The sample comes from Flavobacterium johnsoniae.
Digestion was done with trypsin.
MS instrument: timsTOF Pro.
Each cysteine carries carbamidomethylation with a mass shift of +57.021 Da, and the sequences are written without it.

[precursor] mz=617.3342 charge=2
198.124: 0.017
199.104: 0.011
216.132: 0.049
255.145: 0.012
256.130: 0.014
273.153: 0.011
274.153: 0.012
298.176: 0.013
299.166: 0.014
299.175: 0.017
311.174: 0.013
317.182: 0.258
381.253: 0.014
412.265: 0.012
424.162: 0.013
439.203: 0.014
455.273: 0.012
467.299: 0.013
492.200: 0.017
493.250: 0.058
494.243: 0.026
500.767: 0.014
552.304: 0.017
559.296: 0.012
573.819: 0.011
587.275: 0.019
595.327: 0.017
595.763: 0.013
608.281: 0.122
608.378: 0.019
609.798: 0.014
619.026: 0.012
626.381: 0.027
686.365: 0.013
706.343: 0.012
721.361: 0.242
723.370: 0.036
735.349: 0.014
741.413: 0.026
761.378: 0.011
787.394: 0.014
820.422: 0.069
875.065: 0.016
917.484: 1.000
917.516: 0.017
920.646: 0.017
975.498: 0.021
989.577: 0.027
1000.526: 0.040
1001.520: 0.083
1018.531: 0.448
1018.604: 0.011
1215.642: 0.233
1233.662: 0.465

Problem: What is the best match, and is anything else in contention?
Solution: SKTPVLDNFGR (prob. 99%)

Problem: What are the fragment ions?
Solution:
m/z 198.124: b2-H2O
m/z 199.104: b2-NH3
m/z 216.132: b2
m/z 298.176: int. TPV
m/z 299.175: b3-H2O
m/z 317.182: b3
m/z 493.250: y4
m/z 500.767: y9-H2O^2
m/z 573.819: y10^2
m/z 608.281: y5
m/z 608.378: b6-H2O
m/z 626.381: b6
m/z 721.361: y6
m/z 741.413: b7
m/z 820.422: y7
m/z 917.484: y8
m/z 1000.526: y9-H2O
m/z 1001.520: y9-NH3
m/z 1018.531: y9
m/z 1233.662: precursor

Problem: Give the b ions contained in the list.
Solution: b2, b3, b6 and b7.

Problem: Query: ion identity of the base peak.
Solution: You are looking at y8 at m/z 917.484, which corresponds to the last 8 residues (PVLDNFGR), charge 1+.